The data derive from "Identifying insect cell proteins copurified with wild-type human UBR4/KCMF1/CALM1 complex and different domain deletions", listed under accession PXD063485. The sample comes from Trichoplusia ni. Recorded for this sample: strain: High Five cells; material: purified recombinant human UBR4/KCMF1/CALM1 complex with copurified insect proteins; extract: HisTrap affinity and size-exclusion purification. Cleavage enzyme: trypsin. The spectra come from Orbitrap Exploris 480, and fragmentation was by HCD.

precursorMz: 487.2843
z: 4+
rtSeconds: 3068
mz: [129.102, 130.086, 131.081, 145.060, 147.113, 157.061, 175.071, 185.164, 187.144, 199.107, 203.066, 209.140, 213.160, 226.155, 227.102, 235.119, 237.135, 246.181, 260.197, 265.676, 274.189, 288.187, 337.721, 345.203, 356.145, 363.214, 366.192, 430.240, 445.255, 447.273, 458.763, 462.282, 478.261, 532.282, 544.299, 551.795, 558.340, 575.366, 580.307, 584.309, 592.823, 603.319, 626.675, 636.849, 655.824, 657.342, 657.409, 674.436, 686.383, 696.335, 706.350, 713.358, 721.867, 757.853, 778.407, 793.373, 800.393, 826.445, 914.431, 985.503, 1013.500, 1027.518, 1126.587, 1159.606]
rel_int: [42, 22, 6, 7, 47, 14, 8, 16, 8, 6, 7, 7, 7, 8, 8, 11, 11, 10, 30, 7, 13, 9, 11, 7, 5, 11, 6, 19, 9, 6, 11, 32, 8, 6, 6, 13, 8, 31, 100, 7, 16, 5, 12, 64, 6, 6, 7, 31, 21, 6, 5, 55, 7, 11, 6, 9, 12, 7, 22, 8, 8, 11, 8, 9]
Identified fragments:
  147.11 y1 +K
  246.18 y2 +V
  458.76 y8++
  551.80 y10++ +GE
  1159.61 y11 +G
  580.31 y11++
  636.85 y12++ +I
  686.38 y13++ +V
  226.16 b2 +KP
  363.21 b3 +H
  462.28 b4 +V
  575.37 b5 +I
  288.19 b5++
  674.44 b6 +V
  337.72 b6++
  129.10 y1-H2O
  130.09 y1-NH3
  345.20 b3-H2O
  445.26 b4-NH3
  558.34 b5-NH3
  657.41 b6-NH3
  185.16 internal VI-CO
  209.14 internal HV-CO
  213.16 internal VI
  235.12 internal PH
  237.14 internal HV
  447.27 internal PHVI
Sequence: KPHVIVIGGESREALNVK [0.99]
Modified residues: none; Error: -1.4 ppm; Matched intensity: 59%; Bond coverage: 10 of 17; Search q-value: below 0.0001; From protein: Transcription elongation factor SPT6 (LOC113502227, A0A7E5WFP0); Protein's organism: Trichoplusia ni; Measured neutral mass: 1945.108 Da; Order not shown by the fragments: K1-P2, G9-E10, S11-N16